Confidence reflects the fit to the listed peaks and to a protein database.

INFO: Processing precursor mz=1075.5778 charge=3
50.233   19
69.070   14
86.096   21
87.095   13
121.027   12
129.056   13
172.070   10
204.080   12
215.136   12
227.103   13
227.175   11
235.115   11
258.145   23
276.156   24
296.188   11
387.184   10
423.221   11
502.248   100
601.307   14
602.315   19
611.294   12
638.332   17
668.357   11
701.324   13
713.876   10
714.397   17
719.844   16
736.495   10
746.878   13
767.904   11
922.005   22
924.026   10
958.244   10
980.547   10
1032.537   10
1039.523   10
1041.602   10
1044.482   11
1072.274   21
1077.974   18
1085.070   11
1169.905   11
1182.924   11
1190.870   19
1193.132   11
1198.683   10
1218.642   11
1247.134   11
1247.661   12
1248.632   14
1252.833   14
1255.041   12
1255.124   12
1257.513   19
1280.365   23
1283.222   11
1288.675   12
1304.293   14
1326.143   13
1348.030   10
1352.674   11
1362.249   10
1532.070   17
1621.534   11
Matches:
- TIFPHTAGANQTLLSFAQGDIITLLVPEEK | 0.60
- other | 0.40
Observed mass: 3223.712 Da
Marked peaks: 86.10 -> L/I immonium; 215.14 -> b2; 258.15 -> y2-H2O; 276.16 -> y2; 387.18 -> y3-H2O; 502.25 -> y4; 601.31 -> y5; 611.29 -> b12-H2O++; 714.40 -> y6; 767.90 -> b15-H2O++; 1041.60 -> y9; 1247.13 -> b24-H2O++; 1247.66 -> b24-NH3++; 1352.67 -> b13; 1362.25 -> b26++

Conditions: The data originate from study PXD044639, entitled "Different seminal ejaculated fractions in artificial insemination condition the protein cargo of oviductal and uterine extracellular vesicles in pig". Sample: Sus scrofa domesticus. Oviductal flushing EVs isolated by serial ultracentrifugation; in-solution trypsin digestion with ProteaseMax, DTT/IAA; AdvanceBio Peptide Mapping C18 column, 0–40% acetonitrile gradient; Agilent 6550 Q-TOF, positive ESI, auto MS/MS. Sample conditions: strain: Large White x Landrace crossbred sows; time: day 6 after onset of estrus or insemination; method: Agilent 6550 Q-TOF, reversed-phase C18, positive ESI, auto MS/MS. Enzyme used for proteolysis: trypsin. The spectra were recorded with CID fragmentation.